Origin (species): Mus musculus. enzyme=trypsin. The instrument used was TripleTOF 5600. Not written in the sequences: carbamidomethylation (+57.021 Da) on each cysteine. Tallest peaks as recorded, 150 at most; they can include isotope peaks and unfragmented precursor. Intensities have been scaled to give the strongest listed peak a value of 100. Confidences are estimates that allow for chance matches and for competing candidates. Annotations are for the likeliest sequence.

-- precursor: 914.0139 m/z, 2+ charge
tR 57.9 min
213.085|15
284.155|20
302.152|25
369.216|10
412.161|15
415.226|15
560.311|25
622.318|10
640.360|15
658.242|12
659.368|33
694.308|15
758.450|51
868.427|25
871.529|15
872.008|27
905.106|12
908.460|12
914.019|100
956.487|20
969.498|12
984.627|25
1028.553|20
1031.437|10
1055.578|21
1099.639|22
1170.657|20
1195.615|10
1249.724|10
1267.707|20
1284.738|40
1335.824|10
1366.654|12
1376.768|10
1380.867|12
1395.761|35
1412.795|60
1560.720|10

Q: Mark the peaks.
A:
560.311,y5
659.368,y6 +V
758.450,y7 +V
871.529,y8 +I
984.627,y9 +L
1099.639,y10 +D
1170.657,y11 +A
1284.738,y12 +N
1412.795,y13 +Q
956.487,b9
1267.707,b12 +IVV
1395.761,y13-NH3
284.155,b3-H2O
1249.724,b12-H2O
914.019,p++

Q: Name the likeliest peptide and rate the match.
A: LSTIQNADLIVVIENGK (99%)